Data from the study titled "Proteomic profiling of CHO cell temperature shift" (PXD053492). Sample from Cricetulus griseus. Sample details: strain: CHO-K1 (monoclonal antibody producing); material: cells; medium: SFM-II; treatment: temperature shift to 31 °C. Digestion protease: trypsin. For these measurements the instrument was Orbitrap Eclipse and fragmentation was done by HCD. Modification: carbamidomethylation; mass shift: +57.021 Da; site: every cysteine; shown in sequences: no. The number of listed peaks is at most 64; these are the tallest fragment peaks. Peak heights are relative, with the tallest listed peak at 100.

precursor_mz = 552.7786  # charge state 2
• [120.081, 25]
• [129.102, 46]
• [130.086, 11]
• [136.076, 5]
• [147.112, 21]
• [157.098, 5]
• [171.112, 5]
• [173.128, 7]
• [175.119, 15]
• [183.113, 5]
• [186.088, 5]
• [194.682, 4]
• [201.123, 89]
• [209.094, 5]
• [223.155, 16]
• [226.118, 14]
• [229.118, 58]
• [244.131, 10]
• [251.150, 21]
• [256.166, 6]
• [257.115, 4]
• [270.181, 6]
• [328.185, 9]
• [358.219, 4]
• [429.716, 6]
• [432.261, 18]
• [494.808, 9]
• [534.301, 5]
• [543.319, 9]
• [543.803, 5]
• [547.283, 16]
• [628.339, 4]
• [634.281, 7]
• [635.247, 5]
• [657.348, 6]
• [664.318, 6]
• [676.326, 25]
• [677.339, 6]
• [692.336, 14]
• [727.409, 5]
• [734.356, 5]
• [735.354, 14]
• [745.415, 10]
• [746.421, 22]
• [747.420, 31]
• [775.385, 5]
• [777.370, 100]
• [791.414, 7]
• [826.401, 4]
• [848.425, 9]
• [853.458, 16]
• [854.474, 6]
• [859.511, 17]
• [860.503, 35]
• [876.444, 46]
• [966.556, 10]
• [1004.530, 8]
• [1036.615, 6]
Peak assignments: {"y1 +R": 175.119, "y4 +TGV": 432.261, "y5 +D": 547.283, "y6 +E": 676.326, "y7 +T": 777.370, "y8 +V": 876.444, "b2 +DL": 229.118, "b3 +V": 328.185, "y8-18(2+)": 429.716, "a2": 201.123, "internal GV-28": 129.102, "internal GV": 157.098}
Shortlist:
* DLVTEDTGVR: 0.99
Mods: none | Chemical formula: C45H77N13O19 | Error: -2.9 ppm | Explained intensity: 48% | Bond coverage: 6 of 9 | Species: Cricetulus griseus | Stretches of unproven order: D1-L2, T7-V9